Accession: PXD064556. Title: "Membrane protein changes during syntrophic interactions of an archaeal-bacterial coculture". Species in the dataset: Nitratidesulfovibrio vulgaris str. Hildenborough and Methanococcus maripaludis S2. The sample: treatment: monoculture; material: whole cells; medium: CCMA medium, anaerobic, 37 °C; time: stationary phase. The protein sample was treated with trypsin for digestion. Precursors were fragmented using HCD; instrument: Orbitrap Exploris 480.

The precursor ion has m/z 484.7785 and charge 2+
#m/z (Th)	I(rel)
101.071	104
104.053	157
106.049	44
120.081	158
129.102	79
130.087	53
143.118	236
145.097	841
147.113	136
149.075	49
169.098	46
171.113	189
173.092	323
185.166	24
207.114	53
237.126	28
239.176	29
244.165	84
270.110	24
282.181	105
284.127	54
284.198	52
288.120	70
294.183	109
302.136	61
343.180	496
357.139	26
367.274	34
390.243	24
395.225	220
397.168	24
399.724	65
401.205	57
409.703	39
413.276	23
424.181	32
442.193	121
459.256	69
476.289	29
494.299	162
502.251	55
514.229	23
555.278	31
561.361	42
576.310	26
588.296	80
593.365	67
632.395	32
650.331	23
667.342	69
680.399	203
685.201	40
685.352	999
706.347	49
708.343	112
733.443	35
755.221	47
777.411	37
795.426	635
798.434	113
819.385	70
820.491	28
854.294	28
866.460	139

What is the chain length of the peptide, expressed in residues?
The peptide has 9 residues.

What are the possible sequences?
GLLPENTPK
How sure: firm
Close rivals: n/a

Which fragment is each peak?
y(1)-H2O at 129.10; y(1)-NH3 at 130.09; a(2) at 143.12; y(1) at 147.11; b(2) at 171.11; y(2) at 244.17; b(3) at 284.20; y(6)^2+ at 343.18; y(7)^2+ at 399.72; PENT internal at 442.19; y(4) at 459.26; y(5) at 588.30; y(6)-H2O at 667.34; y(6) at 685.35; y(7) at 798.43
Another precursor seems to contribute: TADSVVTFK (2+), giving b(2) at 173.09; b(3) at 288.12; y(2) at 294.18; y(4) at 494.30; y(5) at 593.37; y(6) at 680.40; y(7) at 795.43; y(8) at 866.46